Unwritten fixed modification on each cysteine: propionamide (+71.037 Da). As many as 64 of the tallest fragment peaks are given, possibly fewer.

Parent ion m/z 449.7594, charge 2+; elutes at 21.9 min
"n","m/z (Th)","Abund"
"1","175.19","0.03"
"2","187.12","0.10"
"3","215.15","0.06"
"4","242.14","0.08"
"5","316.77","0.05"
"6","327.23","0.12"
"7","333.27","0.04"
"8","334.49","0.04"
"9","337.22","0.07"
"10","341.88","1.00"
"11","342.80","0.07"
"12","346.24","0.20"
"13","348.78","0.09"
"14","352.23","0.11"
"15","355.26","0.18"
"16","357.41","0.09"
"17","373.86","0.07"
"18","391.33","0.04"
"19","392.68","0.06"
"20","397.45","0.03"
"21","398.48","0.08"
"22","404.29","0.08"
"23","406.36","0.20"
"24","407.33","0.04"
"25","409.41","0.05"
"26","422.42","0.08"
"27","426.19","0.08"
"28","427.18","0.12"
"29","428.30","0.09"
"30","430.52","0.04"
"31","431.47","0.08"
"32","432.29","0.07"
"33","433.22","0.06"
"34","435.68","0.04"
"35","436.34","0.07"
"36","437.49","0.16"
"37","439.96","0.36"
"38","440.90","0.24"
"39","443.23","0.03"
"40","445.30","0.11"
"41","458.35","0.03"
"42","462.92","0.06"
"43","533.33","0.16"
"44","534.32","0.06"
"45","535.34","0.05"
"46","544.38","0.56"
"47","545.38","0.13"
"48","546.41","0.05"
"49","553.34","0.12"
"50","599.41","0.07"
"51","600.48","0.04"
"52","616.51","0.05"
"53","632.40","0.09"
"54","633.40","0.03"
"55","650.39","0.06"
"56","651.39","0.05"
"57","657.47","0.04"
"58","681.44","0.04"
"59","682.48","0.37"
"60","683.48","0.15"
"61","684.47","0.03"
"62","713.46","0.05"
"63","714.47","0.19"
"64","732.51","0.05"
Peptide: SPGLVVGNR - 99%
Chemical formula: C38H67N13O12
Intensity explained: 30%
Bond coverage: 7 of 8
Order taken from the database: G7-N8
Peak labels: 175.19: y1 | 242.14: b3 | 327.23: a4 | 337.22: b4-H2O | 346.24: y3 | 355.26: b4 | 406.36: y8^2+ | 436.34: b5-H2O | 445.30: y4 | 544.38: y5 | 545.38: y5 M+1 | 553.34: b6 | 657.47: y6 | 714.47: y7

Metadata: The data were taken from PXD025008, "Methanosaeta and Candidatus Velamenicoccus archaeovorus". Sample conditions: run type: fraction series; organism: Methanosaeta and Candidatus Velamenicoccus archaeovorus (enrichment culture); material: cells; medium: methanogenic medium with limonene as carbon source; fraction: gel slice 10. Digested with trypsin. Fragmentation was carried out by CID, with LTQ Orbitrap Velos as the instrument. Fragment tolerance: 0.5 m/z.